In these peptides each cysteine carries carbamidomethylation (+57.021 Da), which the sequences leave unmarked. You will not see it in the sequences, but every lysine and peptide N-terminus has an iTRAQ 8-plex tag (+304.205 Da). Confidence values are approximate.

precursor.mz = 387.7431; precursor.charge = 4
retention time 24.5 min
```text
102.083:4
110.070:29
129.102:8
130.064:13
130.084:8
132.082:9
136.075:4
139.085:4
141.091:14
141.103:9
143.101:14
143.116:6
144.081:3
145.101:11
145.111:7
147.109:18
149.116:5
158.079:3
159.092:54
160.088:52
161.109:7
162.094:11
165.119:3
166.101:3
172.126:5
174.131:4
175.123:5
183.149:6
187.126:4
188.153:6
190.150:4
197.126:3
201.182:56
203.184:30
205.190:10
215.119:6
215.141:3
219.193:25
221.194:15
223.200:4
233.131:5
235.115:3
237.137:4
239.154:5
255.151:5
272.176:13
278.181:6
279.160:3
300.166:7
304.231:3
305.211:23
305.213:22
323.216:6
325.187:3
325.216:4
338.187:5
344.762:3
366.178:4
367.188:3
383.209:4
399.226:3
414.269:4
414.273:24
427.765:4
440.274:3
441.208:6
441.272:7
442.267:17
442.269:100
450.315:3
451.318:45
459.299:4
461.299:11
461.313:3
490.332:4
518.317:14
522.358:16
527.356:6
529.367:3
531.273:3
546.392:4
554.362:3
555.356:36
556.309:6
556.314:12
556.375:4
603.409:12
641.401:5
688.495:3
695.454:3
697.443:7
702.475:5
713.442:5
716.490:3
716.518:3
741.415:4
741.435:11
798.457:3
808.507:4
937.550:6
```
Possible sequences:
#1 HIWITAAK (near certain, 99%)
Modified residues: only the fixed ones; Formula: C59[13C]14H118N18[15N]2O16; Monoisotopic mass: 1546.9445 Da; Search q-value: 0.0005; Observed mass: 1546.943 Da; Stretches of unproven order: T5-A6
Assignments: 110.070 [immonium H] | 159.092 [immonium W] | 278.181 [b2^2+] | 305.213 [whole tag] | 414.273 [a1] | 427.765 [b4^2+] | 442.269 [b1] | 451.318 [y1] | 522.358 [y2] | 527.356 [a2] | 555.356 [b2] | 713.442 [a3] | 741.435 [b3] | 937.550 [b5-18]

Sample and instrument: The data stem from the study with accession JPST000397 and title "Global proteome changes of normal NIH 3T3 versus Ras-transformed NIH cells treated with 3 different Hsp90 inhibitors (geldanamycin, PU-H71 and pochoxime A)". This sample is of Mus musculus origin. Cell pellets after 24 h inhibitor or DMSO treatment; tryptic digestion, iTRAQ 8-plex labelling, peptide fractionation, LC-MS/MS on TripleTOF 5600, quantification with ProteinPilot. The sample: material: cultured fibroblast cells; time: 24 h treatment; medium: DMEM with 10% fetal bovine serum; mixed in run: normal NIH-3T3 and Ras-transformed NIH-3T3 cells treated with vehicle (DMSO), geldanamycin, PU-H71 or pochoxime A. Protein digestion was performed with trypsin. Recorded on TripleTOF 5600.